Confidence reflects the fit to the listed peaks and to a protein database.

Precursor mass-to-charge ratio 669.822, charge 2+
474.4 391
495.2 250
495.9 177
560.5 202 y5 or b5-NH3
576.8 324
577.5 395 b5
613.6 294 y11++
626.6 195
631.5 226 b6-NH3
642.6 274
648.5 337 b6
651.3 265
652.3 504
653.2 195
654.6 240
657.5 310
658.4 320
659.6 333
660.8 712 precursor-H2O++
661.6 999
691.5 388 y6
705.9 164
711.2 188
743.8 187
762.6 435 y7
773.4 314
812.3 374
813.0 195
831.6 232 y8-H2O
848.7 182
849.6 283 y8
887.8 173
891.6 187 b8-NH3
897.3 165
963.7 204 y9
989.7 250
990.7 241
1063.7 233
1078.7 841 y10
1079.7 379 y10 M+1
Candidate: LFDNSAMENLGK
Match confidence: confident, 99%
Modified residues: none
Monoisotopic mass: 1337.6286 Da
Matched intensity: 41%
Cleavages seen: 6 of 11
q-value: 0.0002

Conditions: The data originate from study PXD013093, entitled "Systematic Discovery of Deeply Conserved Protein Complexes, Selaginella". Sample from Selaginella moellendorffii. Conditions of this sample: run type: fraction series; material: green tissue; extract: native protein extract, size exclusion chromatography; fraction: SEC fraction 23. Peptides were generated by digestion with trypsin. Mass spectrometer used: Orbitrap Fusion Lumos. Fragment masses are of low resolution, good to about 0.5 m/z.